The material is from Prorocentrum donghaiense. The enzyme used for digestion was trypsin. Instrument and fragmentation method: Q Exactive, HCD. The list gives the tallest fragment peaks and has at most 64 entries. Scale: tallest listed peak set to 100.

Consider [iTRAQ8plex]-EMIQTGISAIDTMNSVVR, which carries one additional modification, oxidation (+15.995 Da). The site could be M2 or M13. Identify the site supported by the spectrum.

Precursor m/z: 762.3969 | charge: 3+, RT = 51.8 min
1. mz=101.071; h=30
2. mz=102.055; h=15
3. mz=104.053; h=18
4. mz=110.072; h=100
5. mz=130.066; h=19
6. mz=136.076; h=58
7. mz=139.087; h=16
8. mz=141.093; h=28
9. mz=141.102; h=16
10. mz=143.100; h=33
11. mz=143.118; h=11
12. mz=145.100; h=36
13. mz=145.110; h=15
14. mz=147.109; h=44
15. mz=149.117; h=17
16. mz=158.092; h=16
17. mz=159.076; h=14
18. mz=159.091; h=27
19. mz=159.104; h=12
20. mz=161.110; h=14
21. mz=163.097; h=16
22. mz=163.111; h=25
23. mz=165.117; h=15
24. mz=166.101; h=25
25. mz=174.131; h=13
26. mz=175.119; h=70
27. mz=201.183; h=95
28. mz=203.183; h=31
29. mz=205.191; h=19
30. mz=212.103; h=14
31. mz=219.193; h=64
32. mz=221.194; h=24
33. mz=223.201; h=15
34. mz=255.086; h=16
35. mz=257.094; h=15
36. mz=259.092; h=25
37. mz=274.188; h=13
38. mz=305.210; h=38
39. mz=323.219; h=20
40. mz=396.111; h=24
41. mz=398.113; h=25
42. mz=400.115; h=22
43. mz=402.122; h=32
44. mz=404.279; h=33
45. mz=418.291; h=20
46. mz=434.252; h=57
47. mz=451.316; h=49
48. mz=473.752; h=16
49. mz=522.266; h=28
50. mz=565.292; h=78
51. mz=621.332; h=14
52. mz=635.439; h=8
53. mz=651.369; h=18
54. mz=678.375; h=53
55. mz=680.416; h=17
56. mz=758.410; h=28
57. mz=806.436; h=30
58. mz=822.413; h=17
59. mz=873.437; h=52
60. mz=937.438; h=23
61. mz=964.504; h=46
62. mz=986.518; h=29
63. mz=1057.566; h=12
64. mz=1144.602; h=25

With the modification on M13 there is a fit to b2 at 565.292, b3 at 678.375 and b6 at 964.504; with it on M2 there is not. M13 is the site: [iTRAQ8plex]-EMIQTGISAIDTM[Oxidation]NSVVR.

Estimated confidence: very strong
Interpreted peaks:
101.071	immonium Q
102.055	immonium E
104.053	immonium M
158.092	y1-17
175.119	y1
274.188	y2
305.210	tag ion
434.252	b1
565.292	b2
678.375	b3
758.410	y7-64
806.436	b4
822.413	y7
873.437	y8-64
937.438	y8
964.504	b6
986.518	y9-64
1057.566	y10-64